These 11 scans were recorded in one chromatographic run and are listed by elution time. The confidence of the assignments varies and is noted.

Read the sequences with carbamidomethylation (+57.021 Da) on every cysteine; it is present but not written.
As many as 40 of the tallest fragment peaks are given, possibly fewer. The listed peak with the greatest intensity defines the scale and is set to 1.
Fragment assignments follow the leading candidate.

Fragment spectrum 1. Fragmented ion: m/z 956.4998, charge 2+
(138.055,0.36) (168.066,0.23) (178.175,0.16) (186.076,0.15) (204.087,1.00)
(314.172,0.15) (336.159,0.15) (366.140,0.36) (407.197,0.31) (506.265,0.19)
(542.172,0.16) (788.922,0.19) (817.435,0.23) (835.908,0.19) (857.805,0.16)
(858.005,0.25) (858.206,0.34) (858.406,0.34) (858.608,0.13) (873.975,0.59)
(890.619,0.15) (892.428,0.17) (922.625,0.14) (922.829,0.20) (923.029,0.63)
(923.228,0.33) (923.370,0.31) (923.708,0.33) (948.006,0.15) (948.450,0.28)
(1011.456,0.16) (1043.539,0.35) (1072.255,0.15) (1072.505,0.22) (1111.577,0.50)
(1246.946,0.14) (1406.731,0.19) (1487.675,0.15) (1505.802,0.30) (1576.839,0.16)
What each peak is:
873.98  b18++
407.20  y4
1505.80  b15
817.44  b17++
788.92  b16++
506.27  y5
835.91  y17++
1406.73  b14
1576.84  b16
336.16  y3
Proposed peptide: KLPETGTHDSAGLVVAGLM[Oxidation] (0.90)

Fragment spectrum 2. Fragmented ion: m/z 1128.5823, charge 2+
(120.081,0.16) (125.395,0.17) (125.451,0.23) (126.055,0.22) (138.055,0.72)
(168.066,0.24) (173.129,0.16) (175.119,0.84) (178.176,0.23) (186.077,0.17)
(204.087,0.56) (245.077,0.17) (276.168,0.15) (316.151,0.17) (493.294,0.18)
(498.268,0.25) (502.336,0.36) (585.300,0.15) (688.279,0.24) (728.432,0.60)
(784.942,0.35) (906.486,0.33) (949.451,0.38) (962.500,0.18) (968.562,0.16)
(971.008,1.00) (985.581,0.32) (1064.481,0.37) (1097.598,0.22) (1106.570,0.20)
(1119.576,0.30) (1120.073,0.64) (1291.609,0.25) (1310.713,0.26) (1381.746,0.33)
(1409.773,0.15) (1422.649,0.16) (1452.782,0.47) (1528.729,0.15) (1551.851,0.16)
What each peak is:
971.01  y17++
175.12  y1
1120.07  precursor-NH3++
728.43  y6
1452.78  y13-NH3
502.34  y4
784.94  y14++
1381.75  y12-NH3
906.49  y16++
985.58  y8
1119.58  precursor-H2O++
1310.71  y11-NH3
688.28  b6
1097.60  y9-NH3
962.50  y17-NH3++
245.08  int DE
316.15  b3
173.13  a2
968.56  y8-NH3
1551.85  y14-NH3
276.17  y2
1528.73  b14
Proposed peptide: SLDENEVAANVETRPELITR (0.90)

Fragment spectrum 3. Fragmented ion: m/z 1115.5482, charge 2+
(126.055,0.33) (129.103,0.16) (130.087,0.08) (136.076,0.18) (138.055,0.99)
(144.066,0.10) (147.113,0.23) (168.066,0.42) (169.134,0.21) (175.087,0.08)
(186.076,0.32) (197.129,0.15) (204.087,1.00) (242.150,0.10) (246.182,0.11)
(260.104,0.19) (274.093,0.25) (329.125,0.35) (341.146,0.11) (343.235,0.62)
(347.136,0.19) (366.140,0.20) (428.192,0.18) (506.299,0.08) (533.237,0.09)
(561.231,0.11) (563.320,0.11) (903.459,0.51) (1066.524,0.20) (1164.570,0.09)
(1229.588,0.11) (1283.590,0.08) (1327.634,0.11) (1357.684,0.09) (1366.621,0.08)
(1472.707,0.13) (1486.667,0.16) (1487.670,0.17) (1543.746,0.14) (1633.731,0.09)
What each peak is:
343.24  y3
903.46  y8
329.13  b3-H2O
147.11  y1
169.13  int PV-CO
1066.52  y9
347.14  b3
260.10  b2
428.19  b4-H2O
136.08  immonium Y
129.10  y1-H2O
197.13  int PV
1543.75  y13
1472.71  y12
563.32  y5
1229.59  y10
246.18  y2
561.23  int PNEGY
1327.63  b11
341.15  int PNE
242.15  int LQ
1357.68  y11
1164.57  b10
506.30  y4
130.09  y1-NH3
Proposed peptide: GW[Oxidation]SVLQADKYYPNEGYPVK (0.75)

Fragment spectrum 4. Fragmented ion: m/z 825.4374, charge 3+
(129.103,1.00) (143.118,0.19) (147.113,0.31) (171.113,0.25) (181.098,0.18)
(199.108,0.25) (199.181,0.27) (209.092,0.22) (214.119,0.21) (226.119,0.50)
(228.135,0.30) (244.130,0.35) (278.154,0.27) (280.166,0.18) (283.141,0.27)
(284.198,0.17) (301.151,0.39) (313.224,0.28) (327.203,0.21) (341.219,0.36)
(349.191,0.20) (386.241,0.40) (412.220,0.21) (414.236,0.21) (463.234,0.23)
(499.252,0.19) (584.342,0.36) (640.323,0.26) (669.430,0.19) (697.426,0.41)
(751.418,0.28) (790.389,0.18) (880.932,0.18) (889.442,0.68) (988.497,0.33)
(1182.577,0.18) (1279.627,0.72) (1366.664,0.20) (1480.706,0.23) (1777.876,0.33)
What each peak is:
129.10  y1-H2O
1279.63  y12
889.44  y17++
226.12  b2-H2O
697.43  b7
386.24  a4
301.15  b3
584.34  b6
341.22  int ILN
244.13  b2
1777.88  y17
988.50  y9
147.11  y1
228.14  int LN
283.14  b3-H2O
278.15  y2
640.32  y12++
171.11  int GI
199.11  b4-NH3++
1480.71  y14
463.23  y4
412.22  int PTVN
414.24  b4
214.12  int VN
1366.66  y13
349.19  y3
499.25  int PTVNS
669.43  a7
143.12  int GI-CO
790.39  y15++
880.93  y17-NH3++
1182.58  y11
284.20  int IGL
Proposed peptide: DKGIGLIPTVNSPGHMD[Dehydrated]AILNAMK (0.80)

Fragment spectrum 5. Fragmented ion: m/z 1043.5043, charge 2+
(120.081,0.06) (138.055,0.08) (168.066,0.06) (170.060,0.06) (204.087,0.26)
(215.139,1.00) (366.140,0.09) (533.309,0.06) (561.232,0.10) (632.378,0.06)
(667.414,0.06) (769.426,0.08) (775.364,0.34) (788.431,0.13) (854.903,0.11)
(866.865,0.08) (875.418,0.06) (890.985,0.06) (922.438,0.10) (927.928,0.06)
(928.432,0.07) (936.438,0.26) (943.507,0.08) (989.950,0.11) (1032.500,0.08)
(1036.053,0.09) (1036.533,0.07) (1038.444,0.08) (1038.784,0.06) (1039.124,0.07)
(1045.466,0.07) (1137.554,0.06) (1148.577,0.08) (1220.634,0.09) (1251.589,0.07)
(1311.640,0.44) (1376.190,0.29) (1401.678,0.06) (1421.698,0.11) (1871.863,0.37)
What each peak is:
215.14  y2
1311.64  b11
1871.86  b16
775.36  y7
936.44  b16++
854.90  b15++
561.23  int PNEGY
1148.58  b10
928.43  b16-NH3++ 13C
927.93  b16-NH3++
Proposed peptide: GWSVLQADKYYPNEGYPV (0.60)

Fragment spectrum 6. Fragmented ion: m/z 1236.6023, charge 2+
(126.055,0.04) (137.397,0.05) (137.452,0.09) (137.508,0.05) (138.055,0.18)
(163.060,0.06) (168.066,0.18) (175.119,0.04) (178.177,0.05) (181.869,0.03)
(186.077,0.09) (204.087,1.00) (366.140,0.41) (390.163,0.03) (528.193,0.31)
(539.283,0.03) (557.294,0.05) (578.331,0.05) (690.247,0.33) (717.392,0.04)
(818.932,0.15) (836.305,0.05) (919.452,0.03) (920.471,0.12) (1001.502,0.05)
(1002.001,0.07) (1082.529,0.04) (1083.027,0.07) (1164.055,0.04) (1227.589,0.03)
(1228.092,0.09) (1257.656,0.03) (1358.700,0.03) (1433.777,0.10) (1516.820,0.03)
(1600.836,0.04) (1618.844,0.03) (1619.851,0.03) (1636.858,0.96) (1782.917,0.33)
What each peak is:
1228.09  precursor-NH3++
578.33  y6
919.45  y9
1227.59  precursor-H2O++
Proposed peptide: NTNGDWYYILGQKPEDGGGFLK (0.60) / TSHTCKSNWLGGWAWSRGKPR (0.15)
More than one sequence is compatible with the scan.

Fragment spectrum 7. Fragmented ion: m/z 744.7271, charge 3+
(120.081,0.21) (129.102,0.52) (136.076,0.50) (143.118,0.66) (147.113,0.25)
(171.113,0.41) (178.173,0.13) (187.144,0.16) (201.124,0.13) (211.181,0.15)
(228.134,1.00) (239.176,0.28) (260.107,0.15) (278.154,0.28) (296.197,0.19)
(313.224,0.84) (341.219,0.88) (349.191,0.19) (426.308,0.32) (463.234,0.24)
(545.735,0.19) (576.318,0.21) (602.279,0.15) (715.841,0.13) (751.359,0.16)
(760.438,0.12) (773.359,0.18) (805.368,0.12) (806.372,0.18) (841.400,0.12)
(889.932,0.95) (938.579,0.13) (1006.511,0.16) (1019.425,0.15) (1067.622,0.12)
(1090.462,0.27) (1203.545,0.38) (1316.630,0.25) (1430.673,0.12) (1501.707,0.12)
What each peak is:
228.13  b3
889.93  y17++
341.22  b4
313.22  a4
143.12  a2
129.10  y1-H2O
171.11  b2
278.15  y2
147.11  y1
463.23  y4
576.32  y5
349.19  y3
1006.51  y9
201.12  int TV
841.40  y16++
760.44  y7
Proposed peptide: GIGLIPTVN[Ammonia-loss]SPGHMDAILNAMK (0.65)

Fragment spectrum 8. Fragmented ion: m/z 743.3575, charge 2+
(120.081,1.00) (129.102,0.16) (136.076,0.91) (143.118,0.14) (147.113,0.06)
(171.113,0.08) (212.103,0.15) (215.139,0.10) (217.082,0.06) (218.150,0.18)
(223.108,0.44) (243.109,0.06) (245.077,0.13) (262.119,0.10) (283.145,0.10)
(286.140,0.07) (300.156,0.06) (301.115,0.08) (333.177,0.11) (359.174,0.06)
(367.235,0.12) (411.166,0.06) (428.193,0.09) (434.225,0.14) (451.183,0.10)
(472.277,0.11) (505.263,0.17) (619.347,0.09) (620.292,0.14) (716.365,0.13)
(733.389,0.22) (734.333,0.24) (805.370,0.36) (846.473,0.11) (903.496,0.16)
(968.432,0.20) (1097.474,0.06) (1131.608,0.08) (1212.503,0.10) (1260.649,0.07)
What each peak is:
120.08  immonium F
136.08  immonium Y
223.11  y2
215.14  a2
300.16  b3
359.17  int PNF
Proposed peptide: ELGIQNPNFSYFG (0.30)

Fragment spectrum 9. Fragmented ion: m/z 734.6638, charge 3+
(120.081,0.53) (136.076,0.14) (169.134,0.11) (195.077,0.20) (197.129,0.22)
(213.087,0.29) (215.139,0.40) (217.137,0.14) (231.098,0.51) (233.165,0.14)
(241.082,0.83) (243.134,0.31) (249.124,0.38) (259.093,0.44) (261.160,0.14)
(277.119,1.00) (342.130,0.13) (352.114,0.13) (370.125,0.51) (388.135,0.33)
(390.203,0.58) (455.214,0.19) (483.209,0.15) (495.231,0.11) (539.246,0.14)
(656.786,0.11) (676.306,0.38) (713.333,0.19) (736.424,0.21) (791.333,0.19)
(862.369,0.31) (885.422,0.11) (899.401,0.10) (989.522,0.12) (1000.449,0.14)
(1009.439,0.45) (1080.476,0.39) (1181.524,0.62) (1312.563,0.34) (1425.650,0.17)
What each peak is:
277.12  int FE
241.08  b2-H2O
1181.52  y10
390.20  int EIF
120.08  immonium F
231.10  a2
370.13  b3-H2O
1009.44  y8
259.09  b2
215.14  int EI-CO
1080.48  y9
249.12  int FE-CO
676.31  y5
1312.56  y11
388.14  b3
243.13  int EI
862.37  y7
713.33  y12++
791.33  y6
1425.65  y12
483.21  b4-H2O
136.08  immonium Y
233.17  int IF-CO
539.25  y4
261.16  int IF
656.79  y11++
495.23  int DHNK
Proposed peptide: EEEIFELMTAFADHNKDY (0.99)

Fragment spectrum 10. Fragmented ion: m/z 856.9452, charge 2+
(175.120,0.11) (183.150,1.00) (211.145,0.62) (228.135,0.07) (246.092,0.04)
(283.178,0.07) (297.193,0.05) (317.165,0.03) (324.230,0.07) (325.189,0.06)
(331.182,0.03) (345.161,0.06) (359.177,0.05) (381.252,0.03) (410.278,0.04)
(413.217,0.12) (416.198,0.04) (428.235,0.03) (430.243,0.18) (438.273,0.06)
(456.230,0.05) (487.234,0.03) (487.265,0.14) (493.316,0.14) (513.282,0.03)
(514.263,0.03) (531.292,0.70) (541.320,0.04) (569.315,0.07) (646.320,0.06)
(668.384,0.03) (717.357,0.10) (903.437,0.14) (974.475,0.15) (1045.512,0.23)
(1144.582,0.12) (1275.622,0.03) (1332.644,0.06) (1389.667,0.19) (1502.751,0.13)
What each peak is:
183.15  a2
531.29  y5
211.15  b2
1045.51  y10
1389.67  y14
430.24  y4
974.48  y9
903.44  y8
1502.75  y15
413.22  y4-NH3
1144.58  y11
175.12  y1
717.36  y7
324.23  b3
569.32  b6
228.14  int IGG
646.32  y6
345.16  int GGMV
1332.64  y13
438.27  b5
359.18  int IGGM
410.28  a5
246.09  int GGM
541.32  a6
1275.62  y12
514.26  y5-NH3
381.25  b4
513.28  y5-H2O
428.24  int VAAW
668.38  b7
Proposed peptide: PIIGGMVAAWADTPSAR (0.99)

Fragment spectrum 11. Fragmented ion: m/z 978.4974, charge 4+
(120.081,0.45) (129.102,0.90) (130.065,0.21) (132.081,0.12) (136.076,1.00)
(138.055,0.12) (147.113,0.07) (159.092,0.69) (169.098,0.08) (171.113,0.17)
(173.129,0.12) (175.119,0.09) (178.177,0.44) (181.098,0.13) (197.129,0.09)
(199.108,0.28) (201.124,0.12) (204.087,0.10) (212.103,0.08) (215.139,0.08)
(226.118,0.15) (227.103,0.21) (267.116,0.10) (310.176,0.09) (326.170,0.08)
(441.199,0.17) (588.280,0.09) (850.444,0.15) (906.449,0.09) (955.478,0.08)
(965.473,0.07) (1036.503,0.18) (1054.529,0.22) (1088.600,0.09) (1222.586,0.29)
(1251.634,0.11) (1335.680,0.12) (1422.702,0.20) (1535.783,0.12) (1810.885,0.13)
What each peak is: -
Proposed peptide: no peptide assigned

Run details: Digest: trypsin. The instrument in this experiment was Orbitrap Fusion Lumos; ions were fragmented by HCD.